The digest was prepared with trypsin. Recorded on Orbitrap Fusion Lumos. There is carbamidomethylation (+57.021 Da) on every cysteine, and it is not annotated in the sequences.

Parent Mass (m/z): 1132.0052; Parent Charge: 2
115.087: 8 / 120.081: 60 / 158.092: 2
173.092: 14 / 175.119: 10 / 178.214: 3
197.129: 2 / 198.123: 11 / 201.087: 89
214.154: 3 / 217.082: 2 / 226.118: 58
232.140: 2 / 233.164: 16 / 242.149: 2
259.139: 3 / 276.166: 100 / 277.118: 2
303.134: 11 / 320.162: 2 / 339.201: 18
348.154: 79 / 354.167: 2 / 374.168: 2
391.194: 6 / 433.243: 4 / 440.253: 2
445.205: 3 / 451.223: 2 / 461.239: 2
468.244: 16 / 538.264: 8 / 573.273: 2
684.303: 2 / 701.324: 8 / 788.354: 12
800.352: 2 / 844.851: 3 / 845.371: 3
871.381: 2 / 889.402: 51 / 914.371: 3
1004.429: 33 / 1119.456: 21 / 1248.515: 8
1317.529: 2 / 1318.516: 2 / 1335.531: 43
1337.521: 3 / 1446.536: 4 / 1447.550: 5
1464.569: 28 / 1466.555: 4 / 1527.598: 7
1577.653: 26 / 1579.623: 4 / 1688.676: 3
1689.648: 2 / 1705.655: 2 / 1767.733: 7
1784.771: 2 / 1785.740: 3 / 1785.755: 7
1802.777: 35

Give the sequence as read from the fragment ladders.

Neutral mass 2261.996 Da (precursor m/z 1132.0052, 2+).

The y series goes from the C-terminus, and its starting value is water plus a proton (19.018):
y1 175.119: +156.101 = R
y2 276.166: +101.047 = T
y3 391.194: +115.028 = D
y4 538.264: +147.070 = F
y5 701.324: +163.060 = Y
y6 788.354: +87.030 = S
y7 889.402: +101.048 = T
y8 1004.429: +115.027 = D
y9 1119.456: +115.027 = D
y11 1335.531: +216.075 = a gap, perhaps D + T, or E + S
y12 1464.569: +129.038 = E
y13 1577.653: +113.084 = L/I
y15 1802.777: +225.124 = a gap, perhaps P + Q
Gap from the last y ion to MH+: 460.23 = residues left unassigned

Start at 1.007 (a proton) and follow the b series from the N-terminus:
b2 201.087: +200.080 = a gap, perhaps A + E
b3 348.154: +147.067 = F
b4 461.239: +113.085 = L/I

Together the steps give {200.080}FL{225.124}LE{216.075}DDTSYFDTR, with each open stretch written as its mass. L is written for L/I.

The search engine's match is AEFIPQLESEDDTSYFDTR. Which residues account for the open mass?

AE weighs 200.080, for the gap of 200.080.
PQ weighs 225.111, for the gap of 225.124.
SE weighs 216.075, for the gap of 216.075.
The peptide's calculated mass is 2261.996 Da.

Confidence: 99%
Annotation: 120.081 immonium F, 158.092 y1-NH3, 173.092 a2, 175.119 y1, 198.123 PQ-CO internal, 201.087 b2, 214.154 QL-CO internal, 217.082 ES internal, 226.118 PQ internal, 242.149 QL internal, 259.139 y2-NH3, 276.166 y2, 277.118 EF internal, 320.162 a3, 339.201 IPQ internal, 348.154 b3, 374.168 y3-NH3, 391.194 y3, 433.243 a4, 461.239 b4, 468.244 PQLE internal, 538.264 y4, 684.303 y5-NH3, 701.324 y5, 788.354 y6, 844.851 y14-NH3^2, 889.402 y7, 1004.429 y8, 1119.456 y9, 1317.529 y11-H2O, 1318.516 y11-NH3, 1335.531 y11, 1447.550 y12-NH3, 1464.569 y12, 1577.653 y13, 1688.676 y14-NH3, 1784.771 y15-H2O, 1785.740 y15-NH3, 1802.777 y15